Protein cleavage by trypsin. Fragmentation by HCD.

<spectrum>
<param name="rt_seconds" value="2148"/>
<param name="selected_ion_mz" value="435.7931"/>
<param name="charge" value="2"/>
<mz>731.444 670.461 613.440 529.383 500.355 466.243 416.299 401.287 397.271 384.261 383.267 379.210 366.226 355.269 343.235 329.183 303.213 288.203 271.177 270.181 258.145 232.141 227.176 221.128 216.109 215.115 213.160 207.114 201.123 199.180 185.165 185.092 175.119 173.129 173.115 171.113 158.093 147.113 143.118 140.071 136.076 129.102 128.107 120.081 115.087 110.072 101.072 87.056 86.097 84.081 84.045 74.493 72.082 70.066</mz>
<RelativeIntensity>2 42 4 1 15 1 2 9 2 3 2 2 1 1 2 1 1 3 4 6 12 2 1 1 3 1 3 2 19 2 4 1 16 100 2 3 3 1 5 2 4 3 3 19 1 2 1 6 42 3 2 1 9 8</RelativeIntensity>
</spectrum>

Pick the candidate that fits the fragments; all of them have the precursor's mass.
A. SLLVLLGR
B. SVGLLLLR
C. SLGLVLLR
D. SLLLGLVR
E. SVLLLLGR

C, namely SLGLVLLR. Ion matches (b and y): 4 for A, 3 for B, 8 for C, 3 for D and 2 for E.

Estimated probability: 99%
Assignments: 72.082 = imm V, 86.097 = imm L/I, 143.118 = LG-CO internal, 158.093 = y1-NH3, 171.113 = LG internal, 173.129 = a2, 175.119 = y1, 185.165 = LV-CO internal, 199.180 = LL-CO internal, 201.123 = b2, 213.160 = LV internal, 227.176 = LL internal, 258.145 = b3, 270.181 = GLV internal, 271.177 = y2-NH3, 288.203 = y2, 383.267 = LGLV internal, 384.261 = y3-NH3, 401.287 = y3, 500.355 = y4, 613.440 = y5, 670.461 = y6